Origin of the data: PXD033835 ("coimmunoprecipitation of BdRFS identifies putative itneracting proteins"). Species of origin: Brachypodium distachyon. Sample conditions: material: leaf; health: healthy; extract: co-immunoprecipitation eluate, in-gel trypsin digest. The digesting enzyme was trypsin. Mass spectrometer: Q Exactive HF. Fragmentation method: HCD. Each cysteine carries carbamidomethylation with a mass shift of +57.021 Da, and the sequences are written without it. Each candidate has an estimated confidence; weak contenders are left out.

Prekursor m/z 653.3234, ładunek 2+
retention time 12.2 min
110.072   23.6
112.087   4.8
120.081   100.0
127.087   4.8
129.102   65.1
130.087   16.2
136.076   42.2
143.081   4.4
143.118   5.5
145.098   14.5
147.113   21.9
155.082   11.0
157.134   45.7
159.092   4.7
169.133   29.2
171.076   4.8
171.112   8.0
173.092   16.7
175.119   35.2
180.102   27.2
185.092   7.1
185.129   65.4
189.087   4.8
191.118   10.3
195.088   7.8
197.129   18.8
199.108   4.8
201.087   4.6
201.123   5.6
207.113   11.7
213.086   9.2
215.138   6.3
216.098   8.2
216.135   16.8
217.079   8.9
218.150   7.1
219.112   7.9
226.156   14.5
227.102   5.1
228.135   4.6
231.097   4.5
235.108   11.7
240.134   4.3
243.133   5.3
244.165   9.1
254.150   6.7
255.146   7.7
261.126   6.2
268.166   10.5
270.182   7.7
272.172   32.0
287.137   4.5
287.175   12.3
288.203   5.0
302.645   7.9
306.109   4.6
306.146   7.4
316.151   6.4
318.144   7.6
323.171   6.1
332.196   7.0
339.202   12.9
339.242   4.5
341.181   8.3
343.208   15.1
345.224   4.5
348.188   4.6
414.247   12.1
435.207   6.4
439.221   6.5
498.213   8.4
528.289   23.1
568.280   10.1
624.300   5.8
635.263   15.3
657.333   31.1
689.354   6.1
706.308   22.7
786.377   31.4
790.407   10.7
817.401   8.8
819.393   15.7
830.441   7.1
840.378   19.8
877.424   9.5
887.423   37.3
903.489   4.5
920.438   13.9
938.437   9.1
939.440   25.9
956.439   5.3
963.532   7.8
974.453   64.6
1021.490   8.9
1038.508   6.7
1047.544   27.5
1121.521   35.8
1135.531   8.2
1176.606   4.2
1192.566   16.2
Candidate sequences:
- IAFSTEENAAPR - high, 99%
Precursor mass error: -2.9 ppm
Matched intensity: 40%
Backbone bonds with an ion: 11 of 11
Source protein: Sec16 Sec23-binding domain-containing protein (LOC100831214, A0A0Q3KUN7)
Position in protein: 767-778
Precursor neutral mass: 1304.632 Da
Order taken from the database: none
Fragment ions:
ion	m/z
imm. F	120.081
b(2)	185.129
y(9)	974.453
a(2)	157.134
y(8)	887.423
y(10)	1121.521
y(1)	175.119
y(2)	272.172
y(7)	786.377
y(6)	657.333
y(5)	528.289
y(11)	1192.566
y(3)	343.208
y(4)	414.247
y(2)-NH3	255.146
int(AFS)	306.146
b(3)	332.196
y(8)-H2O 2+	435.207
y(9)-H2O	956.439
imm. R-NH3	112.087
int(AAP)	240.134